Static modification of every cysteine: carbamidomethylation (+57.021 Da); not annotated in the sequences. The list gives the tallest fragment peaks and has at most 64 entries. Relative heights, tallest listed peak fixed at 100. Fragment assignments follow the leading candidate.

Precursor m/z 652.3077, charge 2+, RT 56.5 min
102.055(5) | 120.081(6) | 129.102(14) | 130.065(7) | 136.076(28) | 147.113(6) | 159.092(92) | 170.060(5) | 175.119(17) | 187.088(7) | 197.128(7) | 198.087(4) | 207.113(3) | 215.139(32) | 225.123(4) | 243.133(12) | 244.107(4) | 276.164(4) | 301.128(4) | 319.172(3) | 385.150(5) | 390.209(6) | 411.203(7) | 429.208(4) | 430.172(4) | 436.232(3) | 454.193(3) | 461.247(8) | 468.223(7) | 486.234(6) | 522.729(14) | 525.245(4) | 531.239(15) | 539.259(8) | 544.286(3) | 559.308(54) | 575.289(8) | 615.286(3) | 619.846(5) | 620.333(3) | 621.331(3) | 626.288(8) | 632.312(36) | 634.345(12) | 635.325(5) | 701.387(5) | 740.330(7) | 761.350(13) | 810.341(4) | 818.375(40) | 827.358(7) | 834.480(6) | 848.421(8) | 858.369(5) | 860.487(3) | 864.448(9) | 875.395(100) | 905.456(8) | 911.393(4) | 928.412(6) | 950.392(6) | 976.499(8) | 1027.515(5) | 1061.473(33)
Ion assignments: 175.119: y1, 276.164: y2, 390.209: y3, 461.247: y4, 575.289: y5, 632.312: y6, 761.350: y7, 818.375: y8, 875.395: y9, 1061.473: y10, 531.239: y10²⁺, 243.133: b2, 429.208: b3, 486.234: b4, 615.286: y6-NH3, 858.369: y9-NH3, 522.729: y10-NH3²⁺, 225.123: b2-H2O, 411.203: b3-H2O, 468.223: b4-H2O, 525.245: b5-H2O, 102.055: a1, 215.139: a2, 244.107: internal WG, 301.128: internal WGG, 430.172: internal WGGE, 159.092: Imm-W
Ranked matches:
1) ELWGGEGNANTR	secure, 99%
Calculated mass: 1302.5953 Da
Precursor error: +4.3 ppm
Bond coverage: 10 of 11
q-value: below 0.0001
Measured neutral mass: 1302.601 Da
Order taken from the database: E1-L2

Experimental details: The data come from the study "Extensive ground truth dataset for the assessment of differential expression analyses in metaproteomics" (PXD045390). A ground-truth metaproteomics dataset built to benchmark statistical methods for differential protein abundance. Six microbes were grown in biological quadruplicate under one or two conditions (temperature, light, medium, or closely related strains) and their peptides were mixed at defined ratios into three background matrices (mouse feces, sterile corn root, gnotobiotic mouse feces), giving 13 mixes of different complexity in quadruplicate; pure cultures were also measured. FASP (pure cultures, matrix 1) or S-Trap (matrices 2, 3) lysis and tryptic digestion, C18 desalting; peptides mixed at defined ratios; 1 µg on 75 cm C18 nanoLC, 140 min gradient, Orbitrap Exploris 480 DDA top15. Proteins were subjected to digestion with trypsin. Recorded with HCD fragmentation (instrument: Orbitrap Exploris 480).